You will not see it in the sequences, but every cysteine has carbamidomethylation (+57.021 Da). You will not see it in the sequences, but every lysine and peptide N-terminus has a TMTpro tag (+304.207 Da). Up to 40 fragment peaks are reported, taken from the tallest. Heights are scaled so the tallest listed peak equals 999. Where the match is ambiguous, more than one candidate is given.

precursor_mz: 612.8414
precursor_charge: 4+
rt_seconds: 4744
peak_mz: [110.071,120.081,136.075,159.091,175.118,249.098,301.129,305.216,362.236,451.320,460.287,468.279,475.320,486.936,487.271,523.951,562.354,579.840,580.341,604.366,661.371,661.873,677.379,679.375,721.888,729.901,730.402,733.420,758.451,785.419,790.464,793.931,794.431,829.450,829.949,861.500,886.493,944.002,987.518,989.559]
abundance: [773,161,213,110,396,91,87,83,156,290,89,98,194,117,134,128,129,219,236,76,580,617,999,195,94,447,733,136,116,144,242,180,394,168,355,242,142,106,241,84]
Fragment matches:
y1 +R: 175.12
y4 +TAI: 460.29
y7 +ANI: 758.45
y10++ +LMR: 579.84
y11++ +Y: 661.37
y12++ +H: 729.90
y12+++: 486.94
y13++ +Q: 793.93
y14++ +A: 829.45
b1 +G: 362.24
b2 +I: 475.32
b3 +S: 562.35
b4 +D: 677.38
b5 +L: 790.46
b6 +A: 861.50
b7 +Q: 989.56
y13-NH3++: 785.42
internal HY: 301.13
imm H: 110.07
imm Y: 136.08
intact tag: 305.22
y12+++ isotope: 487.27
y10++ isotope: 580.34
y11++ isotope: 661.87
y12++ isotope: 730.40
y13++ isotope: 794.43
y14++ isotope: 829.95
Peptide matches: {"GISDLAQHYLMRANITAIR at M+1": 0.90}
Modified residues: only the fixed ones | Calculated mass: 2446.3439 Da | Explained intensity: 81% | Backbone bonds with an ion: 12 of 18 | From protein: T-complex protein 1 subunit gamma (CCT3, P49368) | Location: 295-313 | Residues the ladder does not order: L10-R12, A13-I15, T16-I18

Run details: Sample organism: Homo sapiens. Conditions of this sample: material: cells. Digestion: trypsin. Tandem mass spectra were obtained by HCD.